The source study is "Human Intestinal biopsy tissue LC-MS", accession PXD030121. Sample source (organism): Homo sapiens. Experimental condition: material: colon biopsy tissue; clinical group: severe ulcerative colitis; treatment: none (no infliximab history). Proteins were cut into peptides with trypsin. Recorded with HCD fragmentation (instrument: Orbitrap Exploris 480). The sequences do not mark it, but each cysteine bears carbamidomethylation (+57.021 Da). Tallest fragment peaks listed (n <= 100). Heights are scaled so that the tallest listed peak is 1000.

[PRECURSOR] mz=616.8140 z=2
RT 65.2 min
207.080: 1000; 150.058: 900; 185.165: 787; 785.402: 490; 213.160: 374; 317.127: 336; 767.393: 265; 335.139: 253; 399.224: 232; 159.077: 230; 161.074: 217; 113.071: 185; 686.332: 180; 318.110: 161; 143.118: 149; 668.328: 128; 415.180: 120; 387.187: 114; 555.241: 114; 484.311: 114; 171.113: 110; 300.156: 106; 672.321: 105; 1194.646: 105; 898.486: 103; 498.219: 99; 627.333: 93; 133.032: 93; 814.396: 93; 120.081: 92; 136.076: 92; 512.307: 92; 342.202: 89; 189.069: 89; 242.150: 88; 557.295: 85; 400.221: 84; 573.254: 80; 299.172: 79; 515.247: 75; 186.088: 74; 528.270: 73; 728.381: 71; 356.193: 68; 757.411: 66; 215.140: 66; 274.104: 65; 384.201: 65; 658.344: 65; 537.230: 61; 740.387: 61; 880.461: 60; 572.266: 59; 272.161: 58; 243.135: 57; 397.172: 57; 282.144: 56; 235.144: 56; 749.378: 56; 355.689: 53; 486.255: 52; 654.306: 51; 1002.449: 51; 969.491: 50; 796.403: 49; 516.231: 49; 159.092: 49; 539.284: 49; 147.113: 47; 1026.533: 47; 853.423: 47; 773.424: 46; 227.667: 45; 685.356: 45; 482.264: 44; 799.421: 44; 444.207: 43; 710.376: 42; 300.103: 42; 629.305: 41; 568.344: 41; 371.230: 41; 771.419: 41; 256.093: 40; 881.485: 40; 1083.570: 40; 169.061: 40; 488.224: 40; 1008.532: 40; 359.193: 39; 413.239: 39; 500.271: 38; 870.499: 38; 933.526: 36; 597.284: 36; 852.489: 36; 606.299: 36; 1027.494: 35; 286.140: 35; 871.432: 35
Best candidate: VIEGLDTGLQGM
Conf.: high
PTMs: none
Molecular formula: C52H89N13O19S
Calculated mass: 1231.6118 Da
Precursor mass error: +1.3 ppm
Matched intensity: 66%
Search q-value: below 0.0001
Observed mass: 1231.613 Da
Order not shown by the fragments: V1-I2
Assignments: 143.118 internal GL-CO | 150.058 y1+ | 159.077 internal TG | 171.113 internal GL | 185.165 a2+ | 186.088 internal QG | 189.069 y2-H2O+ | 207.080 y2+ | 213.160 b2+ | 215.140 internal IE-CO | 242.150 internal LQ | 243.135 internal IE | 256.093 internal DTG-H2O | 272.161 internal TGL | 274.104 internal DTG | 282.144 internal IEG-H2O | 286.140 internal GLD | 299.172 internal GLQ | 300.156 internal IEG | 317.127 y3-H2O+ | 318.110 y3-NH3+ | 335.139 y3+ | 342.202 b3+ | 356.193 internal GLQG | 371.230 a4+ | 387.187 internal GLDT | 399.224 b4+ | 400.221 internal TGLQ | 413.239 internal IEGL | 415.180 internal EGLD | 484.311 a5+ | 512.307 b5+ | 627.333 b6+ | 710.376 b7-H2O+ | 728.381 b7+ | 757.411 a8+ | 767.393 b8-H2O+ | 785.402 b8+ | 898.486 b9+ | 1002.449 y10-H2O+ | 1008.532 b10-H2O+ | 1083.570 b11+